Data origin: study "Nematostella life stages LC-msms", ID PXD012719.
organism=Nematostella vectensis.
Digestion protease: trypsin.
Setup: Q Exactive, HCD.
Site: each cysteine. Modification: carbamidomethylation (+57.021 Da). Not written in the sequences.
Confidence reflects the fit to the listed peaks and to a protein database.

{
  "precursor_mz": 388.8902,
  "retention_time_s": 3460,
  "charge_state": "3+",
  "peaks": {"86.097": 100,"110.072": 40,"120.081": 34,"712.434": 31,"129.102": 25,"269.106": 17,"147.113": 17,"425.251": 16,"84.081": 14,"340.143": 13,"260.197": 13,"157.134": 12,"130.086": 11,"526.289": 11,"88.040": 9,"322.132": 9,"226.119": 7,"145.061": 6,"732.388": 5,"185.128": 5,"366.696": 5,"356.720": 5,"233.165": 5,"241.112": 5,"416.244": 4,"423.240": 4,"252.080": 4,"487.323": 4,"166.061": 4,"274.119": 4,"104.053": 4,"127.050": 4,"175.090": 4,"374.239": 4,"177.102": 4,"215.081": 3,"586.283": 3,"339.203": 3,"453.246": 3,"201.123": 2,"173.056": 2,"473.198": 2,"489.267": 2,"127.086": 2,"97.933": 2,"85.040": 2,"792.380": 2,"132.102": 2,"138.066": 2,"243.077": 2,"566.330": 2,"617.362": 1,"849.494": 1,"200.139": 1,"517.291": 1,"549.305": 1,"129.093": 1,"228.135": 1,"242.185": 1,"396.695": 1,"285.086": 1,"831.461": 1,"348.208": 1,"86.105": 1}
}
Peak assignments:
y1+ +K 147.113
y2+ +L 260.197
y3+ +N 374.239
y4+ +I 487.323
y6+ +PQ 712.434
y6++ 356.720
y7+ +H 849.494
y7++ 425.251
y9++ +AM 526.289
b2+ +LA 185.128
y1-H2O+ 129.102
y1-NH3+ 130.086
y2-H2O+ 242.185
y6-NH3++ 348.208
a2+ 157.134
int(IN-CO) 200.139
int(PQ) 226.119
int(IN) 228.135
int(MH-CO) 241.112
int(MH) 269.106
int(PQI) 339.203
int(AMH) 340.143
int(PQIN) 453.246
int(PQINL) 566.330
Imm-K-NH3 84.081
Imm-L/I 86.097
Imm-M 104.053
Imm-H 110.072
Candidates, best first:
- LAMHPQINLK | almost certain
Modifications: none
Molecular formula: C52H89N15O13S
Calculated mass: 1163.6485 Da
Error: +0.2 ppm
Intensity explained: 72%
Cleavages seen: 8 of 9
Protein: Fascin (NEMVEDRAFT_v1g182068, A7RUD3)
Species: Nematostella vectensis